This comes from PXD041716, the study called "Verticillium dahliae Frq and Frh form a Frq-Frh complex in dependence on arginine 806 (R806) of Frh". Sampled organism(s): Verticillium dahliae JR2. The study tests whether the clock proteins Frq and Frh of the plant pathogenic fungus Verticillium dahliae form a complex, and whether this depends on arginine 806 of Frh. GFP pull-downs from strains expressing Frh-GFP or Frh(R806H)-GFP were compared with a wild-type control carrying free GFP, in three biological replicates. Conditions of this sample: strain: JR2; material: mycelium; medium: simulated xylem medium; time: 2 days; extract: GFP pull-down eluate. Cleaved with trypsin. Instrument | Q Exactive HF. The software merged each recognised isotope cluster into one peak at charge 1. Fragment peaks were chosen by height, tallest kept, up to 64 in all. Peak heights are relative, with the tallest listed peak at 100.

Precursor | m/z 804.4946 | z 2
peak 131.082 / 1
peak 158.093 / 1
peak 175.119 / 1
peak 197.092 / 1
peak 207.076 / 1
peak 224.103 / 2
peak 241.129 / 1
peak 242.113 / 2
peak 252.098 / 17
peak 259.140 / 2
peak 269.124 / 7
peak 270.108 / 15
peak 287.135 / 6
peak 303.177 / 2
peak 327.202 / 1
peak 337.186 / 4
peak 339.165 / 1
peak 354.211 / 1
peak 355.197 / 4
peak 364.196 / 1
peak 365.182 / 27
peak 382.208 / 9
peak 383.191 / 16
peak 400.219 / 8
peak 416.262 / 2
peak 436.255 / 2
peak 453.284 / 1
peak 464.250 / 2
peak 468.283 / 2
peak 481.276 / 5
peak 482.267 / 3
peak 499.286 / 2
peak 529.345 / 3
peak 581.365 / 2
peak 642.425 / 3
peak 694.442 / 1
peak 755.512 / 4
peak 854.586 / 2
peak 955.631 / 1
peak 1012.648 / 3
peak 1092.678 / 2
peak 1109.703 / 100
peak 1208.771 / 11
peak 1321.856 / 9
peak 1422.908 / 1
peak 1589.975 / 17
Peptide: [Carbamidomethyl]-QTLVPGTVLILLAGR
How sure: 75%
Other possibilities: nothing close
Neutral mass: 1606.975 Da
Explained peaks:
mz,ion
158.093,a1
175.119,y1
259.140,a2
269.124,b2-H2O
270.108,b2-NH3
287.135,b2
303.177,y3
355.197,int VPGT
382.208,b3-H2O
383.191,b3-NH3
400.219,b3
416.262,y4
468.283,int PGTVL
481.276,b4-H2O
499.286,b4
529.345,y5
581.365,int PGTVLI
642.425,y6
755.512,y7
854.586,y8
955.631,y9
1012.648,y10
1092.678,y11-NH3
1109.703,y11
1208.771,y12
1321.856,y13
1422.908,y14